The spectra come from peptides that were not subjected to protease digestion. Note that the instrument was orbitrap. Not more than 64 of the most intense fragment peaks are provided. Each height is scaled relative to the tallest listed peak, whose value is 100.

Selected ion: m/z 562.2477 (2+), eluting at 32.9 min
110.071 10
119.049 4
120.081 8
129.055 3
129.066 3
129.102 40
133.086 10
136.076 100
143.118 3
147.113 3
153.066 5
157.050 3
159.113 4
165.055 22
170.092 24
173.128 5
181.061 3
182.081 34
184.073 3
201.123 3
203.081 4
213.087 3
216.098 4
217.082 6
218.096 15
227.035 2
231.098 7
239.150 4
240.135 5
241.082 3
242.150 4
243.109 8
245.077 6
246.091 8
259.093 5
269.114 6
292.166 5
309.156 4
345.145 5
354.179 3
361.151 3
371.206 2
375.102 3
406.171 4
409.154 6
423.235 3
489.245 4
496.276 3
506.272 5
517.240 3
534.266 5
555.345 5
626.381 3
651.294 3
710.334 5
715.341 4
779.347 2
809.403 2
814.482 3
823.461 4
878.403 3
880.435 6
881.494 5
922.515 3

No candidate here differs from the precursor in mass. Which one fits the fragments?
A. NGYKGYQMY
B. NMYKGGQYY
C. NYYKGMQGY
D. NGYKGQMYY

NMYKGGQYY, option B. Totals of matched b and y ions: 1 for A, 8 for B, 1 for C and 3 for D.

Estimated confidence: 99%
Labelled peaks:
immonium Y: 136.08
y1: 182.08
a2: 218.10
int. GGQ: 243.11
b2: 246.09
y2: 345.15
int. KGGQ: 371.21
int. GGQY: 406.17
b3: 409.15
b6: 651.29
y6: 715.34
b7: 779.35
y7: 878.40